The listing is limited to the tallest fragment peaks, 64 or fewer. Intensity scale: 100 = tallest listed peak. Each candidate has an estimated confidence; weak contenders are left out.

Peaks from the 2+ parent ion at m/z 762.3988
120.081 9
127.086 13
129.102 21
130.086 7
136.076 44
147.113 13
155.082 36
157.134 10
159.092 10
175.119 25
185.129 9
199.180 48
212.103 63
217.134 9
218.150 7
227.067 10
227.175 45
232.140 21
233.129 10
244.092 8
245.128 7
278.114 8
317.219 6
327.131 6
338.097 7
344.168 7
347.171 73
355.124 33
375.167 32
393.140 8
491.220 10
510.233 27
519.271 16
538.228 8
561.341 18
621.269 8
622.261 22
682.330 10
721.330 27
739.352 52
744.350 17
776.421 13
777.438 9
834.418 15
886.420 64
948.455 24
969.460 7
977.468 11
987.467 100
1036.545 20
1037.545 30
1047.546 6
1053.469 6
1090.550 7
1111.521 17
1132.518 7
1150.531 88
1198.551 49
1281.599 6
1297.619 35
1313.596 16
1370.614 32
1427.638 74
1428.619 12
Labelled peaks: 136.076 [imm(Y)] | 175.119 [y1+] | 199.180 [a2+] | 227.175 [b2+] | 232.140 [y2+] | 347.171 [y3+] | 375.167 [int(VMSG)] | 491.220 [y5+] | 622.261 [y6+] | 721.330 [y7+] | 834.418 [y8+] | 948.455 [y9+] | 1111.521 [y10+] | 1198.551 [y11+] | 1297.619 [y12+]
Putative IDs:
  ILVSYNLVMSGN[Deamidated]GR (fairly confident, 95%)
PTMs: deamidation on N12; Calculated monoisotopic mass: 1522.7814 Da; Precursor mass error: +1.1 ppm; Matched intensity: 33%; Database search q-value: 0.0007; Precursor neutral mass: 1522.783 Da

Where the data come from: Experimental condition: organism: Metallosphaera javensis; material: whole cells; treatment: none (host monoculture). Digest: trypsin. For these measurements the instrument was Orbitrap Exploris 480 and fragmentation was done by HCD.